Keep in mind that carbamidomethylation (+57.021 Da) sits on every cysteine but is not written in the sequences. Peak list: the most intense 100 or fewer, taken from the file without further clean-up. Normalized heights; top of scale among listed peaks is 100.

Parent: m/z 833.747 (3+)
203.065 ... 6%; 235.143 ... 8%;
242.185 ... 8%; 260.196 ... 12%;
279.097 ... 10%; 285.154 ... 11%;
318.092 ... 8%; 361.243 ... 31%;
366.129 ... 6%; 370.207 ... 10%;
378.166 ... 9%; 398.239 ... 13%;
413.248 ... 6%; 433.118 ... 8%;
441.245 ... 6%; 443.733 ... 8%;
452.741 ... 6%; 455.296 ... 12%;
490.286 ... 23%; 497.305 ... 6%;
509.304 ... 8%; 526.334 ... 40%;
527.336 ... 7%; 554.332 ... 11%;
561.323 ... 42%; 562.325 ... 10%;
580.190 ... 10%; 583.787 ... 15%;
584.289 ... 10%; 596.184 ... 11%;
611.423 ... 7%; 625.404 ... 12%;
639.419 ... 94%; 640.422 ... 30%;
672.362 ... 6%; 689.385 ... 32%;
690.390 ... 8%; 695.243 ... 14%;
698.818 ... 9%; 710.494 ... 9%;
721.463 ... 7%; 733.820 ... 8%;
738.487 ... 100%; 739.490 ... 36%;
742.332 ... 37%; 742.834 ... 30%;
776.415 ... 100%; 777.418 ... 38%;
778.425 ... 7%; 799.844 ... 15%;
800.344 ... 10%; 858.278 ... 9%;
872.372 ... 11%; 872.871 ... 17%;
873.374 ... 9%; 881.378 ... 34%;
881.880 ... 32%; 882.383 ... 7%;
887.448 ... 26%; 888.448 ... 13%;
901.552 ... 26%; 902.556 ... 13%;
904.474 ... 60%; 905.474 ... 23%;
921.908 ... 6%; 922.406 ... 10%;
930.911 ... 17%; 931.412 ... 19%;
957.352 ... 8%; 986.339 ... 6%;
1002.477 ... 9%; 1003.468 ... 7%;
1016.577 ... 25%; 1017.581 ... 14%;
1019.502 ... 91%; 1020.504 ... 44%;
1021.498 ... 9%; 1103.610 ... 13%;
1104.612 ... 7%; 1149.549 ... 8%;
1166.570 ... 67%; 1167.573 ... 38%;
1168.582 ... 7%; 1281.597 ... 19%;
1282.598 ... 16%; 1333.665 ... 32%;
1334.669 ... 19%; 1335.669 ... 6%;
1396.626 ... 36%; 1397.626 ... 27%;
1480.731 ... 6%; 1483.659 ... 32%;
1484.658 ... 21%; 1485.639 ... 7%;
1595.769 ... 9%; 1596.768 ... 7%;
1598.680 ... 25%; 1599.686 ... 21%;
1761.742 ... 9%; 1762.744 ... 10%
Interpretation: IKNVAIVYDSN(deam)DFDQSQAETLK
How sure: very high
Also possible: -
Chemical formula: C109H171N27O40
Explained intensity: 94%
Bond coverage: 18 of 21
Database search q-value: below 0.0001
Protein match: Leucine-specific-binding protein (livK, A0A0D8FQH3)
Residues: 185-206
Species: Ferrimicrobium acidiphilum
Residues the ladder does not order: I1-K2, N3-V4, L21-K22
Labelled peaks: internal DS 203.065 | b2+ 242.185 | y2+ 260.196 | internal YD 279.097 | internal NVA 285.154 | internal DSN(deam) 318.092 | y3+ 361.243 | internal YDS 366.129 | internal VYD 378.166 | internal NVAI 398.239 | internal KNVA 413.248 | internal DSN(deam)D 433.118 | y8-H2O++ 443.733 | y8++ 452.741 | b4+ 455.296 | y4+ 490.286 | b5-NH3+ 509.304 | b5+ 526.334 | b5+ 13C 527.336 | y5+ 561.323 | y5+ 13C 562.325 | y10++ 583.787 | y10++ 13C 584.289 | a6+ 611.423 | b6+ 639.419 | b6+ 13C 640.422 | y6-NH3+ 672.362 | y6+ 689.385 | y6+ 13C 690.390 | y12++ 698.818 | a7+ 710.494 | b7-NH3+ 721.463 | y13-NH3++ 733.820 | b7+ 738.487 | b7+ 13C 739.490 | y13++ 742.332 | y13++ 13C 742.834 | y7+ 776.415 | y7+ 13C 777.418 | y7+ 13C2 778.425 | y14++ 799.844 | y14++ 13C 800.344 | y15-H2O++ 872.372 | y15-NH3++ 872.871 | y15-NH3++ 13C 873.374 | y15++ 881.378 | y15++ 13C 881.880 | y15++ 13C2 882.383 | y8-NH3+ 887.448 | y8-NH3+ 13C 888.448 | b8+ 901.552 | b8+ 13C 902.556 | y8+ 904.474 | y8+ 13C 905.474 | y16-H2O++ 921.908 | y16-NH3++ 922.406 | y16++ 930.911 | y16++ 13C 931.412 | y9-NH3+ 1002.477 | b9+ 1016.577 | b9+ 13C 1017.581 | y9+ 1019.502 | y9+ 13C 1020.504 | y9+ 13C2 1021.498 | b10+ 1103.610 | b10+ 13C 1104.612 | y10-NH3+ 1149.549 | y10+ 1166.570 | y10+ 13C 1167.573 | y10+ 13C2 1168.582 | y11+ 1281.597 | y11+ 13C 1282.598 | b12+ 1333.665 | b12+ 13C 1334.669 | b12+ 13C2 1335.669 | y12+ 1396.626 | y12+ 13C 1397.626 | b13+ 1480.731 | y13+ 1483.659 | y13+ 13C 1484.658 | b14+ 1595.769 | b14+ 13C 1596.768 | y14+ 1598.680 | y14+ 13C 1599.686 | y15+ 1761.742 | y15+ 13C 1762.744

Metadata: The sample material stems from Ferrimicrobium acidiphilum DSM 19497. Conditions of this sample: strain: DSM 19497; material: cells. The peptides result from digestion with trypsin. Acquisition: HCD on Orbitrap Fusion.